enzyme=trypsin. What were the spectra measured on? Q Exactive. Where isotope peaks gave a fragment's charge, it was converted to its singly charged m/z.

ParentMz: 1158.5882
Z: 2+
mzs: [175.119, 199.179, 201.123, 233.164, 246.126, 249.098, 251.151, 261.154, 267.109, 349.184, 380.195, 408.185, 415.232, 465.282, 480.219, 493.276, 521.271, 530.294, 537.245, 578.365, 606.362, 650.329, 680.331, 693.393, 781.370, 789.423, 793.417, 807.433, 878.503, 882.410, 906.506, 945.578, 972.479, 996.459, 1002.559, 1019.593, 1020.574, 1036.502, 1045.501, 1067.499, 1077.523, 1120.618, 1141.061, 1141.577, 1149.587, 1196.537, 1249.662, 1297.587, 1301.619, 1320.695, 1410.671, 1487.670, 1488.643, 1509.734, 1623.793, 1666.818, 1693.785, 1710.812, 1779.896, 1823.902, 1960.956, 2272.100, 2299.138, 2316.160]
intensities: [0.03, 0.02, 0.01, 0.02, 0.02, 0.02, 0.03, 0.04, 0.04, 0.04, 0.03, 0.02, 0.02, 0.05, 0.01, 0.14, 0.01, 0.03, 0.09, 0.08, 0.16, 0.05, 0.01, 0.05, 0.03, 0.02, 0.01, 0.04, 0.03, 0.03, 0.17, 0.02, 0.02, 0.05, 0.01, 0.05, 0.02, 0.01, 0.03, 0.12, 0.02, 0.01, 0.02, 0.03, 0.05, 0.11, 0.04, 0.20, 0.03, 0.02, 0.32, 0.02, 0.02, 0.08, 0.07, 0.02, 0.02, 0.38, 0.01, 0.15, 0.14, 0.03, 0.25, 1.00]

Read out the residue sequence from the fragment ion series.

Precursor (2+) at m/z 1158.5882: neutral mass 2315.162 Da.

y series (read from the C-terminus; start 19.018, water plus a proton):
y1 175.119: +156.101 = R
y3 349.184: +174.065 = tentatively S + S
y4 480.219: +131.035 = M
y5 537.245: +57.026 = G
y6 650.329: +113.084 = L/I
y7 781.370: +131.041 = M
y8 882.410: +101.040 = T
y9 996.459: +114.049 = N
y10 1067.499: +71.040 = A
y11 1196.537: +129.038 = E
y12 1297.587: +101.050 = T
y13 1410.671: +113.084 = L/I
y14 1509.734: +99.063 = V
y15 1623.793: +114.059 = N
y16 1710.812: +87.019 = S
y17 1823.902: +113.090 = L/I
y18 1960.956: +137.054 = H
The whole peptide (MH+) lies 355.21 above the last y ion, matching a gap of unknown composition

b ions in order from the N-terminus, measured from a proton (1.007):
b(n) 493.276: +492.269 = a gap of unknown composition
b(n) 606.362: +113.086 = L/I
b(n) 693.393: +87.031 = S
b(n) 807.433: +114.040 = N
b(n) 906.506: +99.073 = V
b(n) 1019.593: +113.087 = L/I

Together the steps give {355.21}HLSNVLTEANTMLGM{174.065}R, with each open stretch written as its mass. L = Leu or Ile.

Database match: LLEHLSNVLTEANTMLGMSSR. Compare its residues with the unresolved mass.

355.21: LLE, 355.211 by calculation
174.065: SS, 174.064 by calculation
Whole peptide: calculated 2315.161 Da, measured 2315.162.

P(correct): 99%
Fragment matches:
ion	m/z
y1 +R	175.119
y3 +SS	349.184
y4 +M	480.219
y5 +G	537.245
y6 +L	650.329
y7 +M	781.370
y8 +T	882.410
y9 +N	996.459
y10 +A	1067.499
y11 +E	1196.537
y12 +T	1297.587
y13 +L	1410.671
y14 +V	1509.734
y15 +N	1623.793
y16 +S	1710.812
y17 +L	1823.902
y18 +H	1960.956
y19++ +E	1045.501
b4	493.276
b5 +L	606.362
b6 +S	693.393
b7 +N	807.433
b8 +V	906.506
b9 +L	1019.593
b11 +TE	1249.662
y16-NH3	1693.785
y18-NH3++	972.479
y19-H2O++	1036.502
b7-H2O	789.423
b9-NH3	1002.559
a2	199.179
a4	465.282
a5	578.365
a8	878.503
precursor-H2O++	1149.587
precursor	2316.160
int. LS	201.123
int. EH-H2O	249.098
int. HL	251.151
int. EH	267.109
int. LEH	380.195